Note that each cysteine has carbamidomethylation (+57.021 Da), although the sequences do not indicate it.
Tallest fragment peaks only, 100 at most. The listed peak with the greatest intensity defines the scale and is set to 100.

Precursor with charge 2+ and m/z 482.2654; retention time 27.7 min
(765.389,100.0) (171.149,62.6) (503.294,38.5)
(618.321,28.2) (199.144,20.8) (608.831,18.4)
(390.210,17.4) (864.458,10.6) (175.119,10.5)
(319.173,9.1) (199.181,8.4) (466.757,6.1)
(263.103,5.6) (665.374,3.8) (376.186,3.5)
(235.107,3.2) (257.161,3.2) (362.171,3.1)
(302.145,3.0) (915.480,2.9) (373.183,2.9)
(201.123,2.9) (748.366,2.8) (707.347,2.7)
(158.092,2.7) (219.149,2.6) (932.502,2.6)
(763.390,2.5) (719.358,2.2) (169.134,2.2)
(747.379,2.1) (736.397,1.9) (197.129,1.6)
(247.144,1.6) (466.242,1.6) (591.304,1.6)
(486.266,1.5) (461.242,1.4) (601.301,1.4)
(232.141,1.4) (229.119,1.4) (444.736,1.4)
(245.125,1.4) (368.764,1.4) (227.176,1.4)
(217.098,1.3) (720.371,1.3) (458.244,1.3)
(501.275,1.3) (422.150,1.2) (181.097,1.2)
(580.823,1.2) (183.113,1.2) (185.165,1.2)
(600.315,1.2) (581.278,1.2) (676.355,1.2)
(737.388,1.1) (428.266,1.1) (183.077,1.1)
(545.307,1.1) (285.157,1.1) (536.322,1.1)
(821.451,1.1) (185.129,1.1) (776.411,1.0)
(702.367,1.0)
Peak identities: {"y1 +R": 175.119, "y3 +GS": 319.173, "y4 +A": 390.210, "y5 +L": 503.294, "y6 +D": 618.321, "y7 +F": 765.389, "y8 +V": 864.458, "b2 +VV": 199.144, "b4 +FD": 461.242, "y1-NH3": 158.092, "y2-NH3": 245.125, "y3-NH3": 302.145, "y4-NH3": 373.183, "y5-NH3": 486.266, "y6-H2O": 600.315, "y7-H2O": 747.379, "y7-NH3": 748.366, "a2": 171.149, "int(LA)": 185.129, "int(DL-CO)": 201.123, "int(VF-CO)": 219.149, "int(DL)": 229.119, "int(FD-CO)": 235.107, "int(VF)": 247.144, "int(FD)": 263.103, "int(VFD)": 362.171, "int(FDL)": 376.186}
ID: VVFDLAGSR (prob. 99%)
Modifications: none; Molecular formula: C43H70N12O13; Monoisotopic mass: 962.5185 Da; Matched intensity: 79%; Neutral mass: 962.516 Da

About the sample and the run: Derived from Nicotiana benthamiana. Sample conditions: material: leaf; treatment: AZD-8055 (TOR inhibitor); dose: 10 µM. The protease used was trypsin. Peptides were fragmented with HCD and the spectra were recorded on Q Exactive.